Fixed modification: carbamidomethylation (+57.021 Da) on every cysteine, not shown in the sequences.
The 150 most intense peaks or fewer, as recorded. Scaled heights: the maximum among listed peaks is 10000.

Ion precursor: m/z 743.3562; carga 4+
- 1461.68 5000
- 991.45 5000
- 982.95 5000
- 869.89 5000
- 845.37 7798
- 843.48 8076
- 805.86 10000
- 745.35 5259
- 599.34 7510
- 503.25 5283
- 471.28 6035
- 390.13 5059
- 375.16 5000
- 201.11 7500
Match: M[Oxidation]NIINGGEHADNNVDIQEFMIQPVGAK, 0.60
Measured neutral mass: 2969.396 Da
Fragment annotation: 471.28 is y5; 599.34 is y6; 843.48 is y8; 375.16 is b3; 845.37 is b8; 805.86 is b15²⁺

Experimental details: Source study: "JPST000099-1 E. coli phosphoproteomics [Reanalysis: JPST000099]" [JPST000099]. This one is from Escherichia coli. Conditions of this sample: extract: phosphopeptide enrichment. The protein sample was treated with trypsin for digestion. Note that the instrument was TripleTOF 5600.